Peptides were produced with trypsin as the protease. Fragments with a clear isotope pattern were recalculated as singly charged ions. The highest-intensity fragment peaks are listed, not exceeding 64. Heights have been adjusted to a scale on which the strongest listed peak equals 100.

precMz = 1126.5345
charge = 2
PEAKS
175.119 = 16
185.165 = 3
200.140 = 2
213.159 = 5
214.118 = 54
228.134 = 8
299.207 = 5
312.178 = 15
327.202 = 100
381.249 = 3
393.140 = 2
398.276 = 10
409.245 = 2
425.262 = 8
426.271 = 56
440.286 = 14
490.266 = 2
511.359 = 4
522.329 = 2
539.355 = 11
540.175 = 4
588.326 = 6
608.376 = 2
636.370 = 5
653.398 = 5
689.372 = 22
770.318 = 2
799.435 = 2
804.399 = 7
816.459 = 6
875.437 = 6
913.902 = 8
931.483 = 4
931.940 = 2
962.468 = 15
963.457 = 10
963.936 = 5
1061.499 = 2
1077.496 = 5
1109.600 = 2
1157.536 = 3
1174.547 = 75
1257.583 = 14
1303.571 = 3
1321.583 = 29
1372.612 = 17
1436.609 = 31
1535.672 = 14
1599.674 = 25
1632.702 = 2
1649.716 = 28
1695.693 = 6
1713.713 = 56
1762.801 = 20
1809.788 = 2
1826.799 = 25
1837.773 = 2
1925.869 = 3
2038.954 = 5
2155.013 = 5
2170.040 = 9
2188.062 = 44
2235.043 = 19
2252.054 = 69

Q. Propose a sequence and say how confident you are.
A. VNIVINYDM(+15.99)PDSADTYLHR [0.99]

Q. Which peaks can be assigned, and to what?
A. y1 (175.119), y2 (312.178), y3 (425.262), y4 (588.326), y5 (689.372), y6 (804.399), y7 (875.437), y8 (962.468), y9 (1077.496), y10 (1174.547), y11 (1321.583), y12 (1436.609), y13 (1599.674), y14 (1713.713), y15 (1826.799), y15(2+) (913.902), y16 (1925.869), y17 (2038.954), b2 (214.118), b3 (327.202), b4 (426.271), b5 (539.355), b6 (653.398), b7 (816.459), b8 (931.483), y11-CH4SO (1257.583), y11-H2O (1303.571), y12-CH4SO (1372.612), y13-CH4SO (1535.672), y14-CH4SO (1649.716), y14-H2O (1695.693), y15-CH4SO (1762.801), b4-NH3 (409.245), b5-NH3 (522.329), b6-NH3 (636.370), b7-NH3 (799.435), b9-NH3 (1061.499), b16-H2O (1809.788), a3 (299.207), a4 (398.276), a5 (511.359), p (2252.054), internal IV-CO (185.165), internal NI-CO (200.140), internal IV (213.159), internal NI (228.134), internal NYD (393.140), internal NIVI (440.286), internal VINY (490.266), internal NYDM(+15.99) (540.175)

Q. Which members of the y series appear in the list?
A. y1, y2, y3, y4, y5, y6, y7, y8, y9, y10, y11, y12, y13, y14, y15, y16 and y17.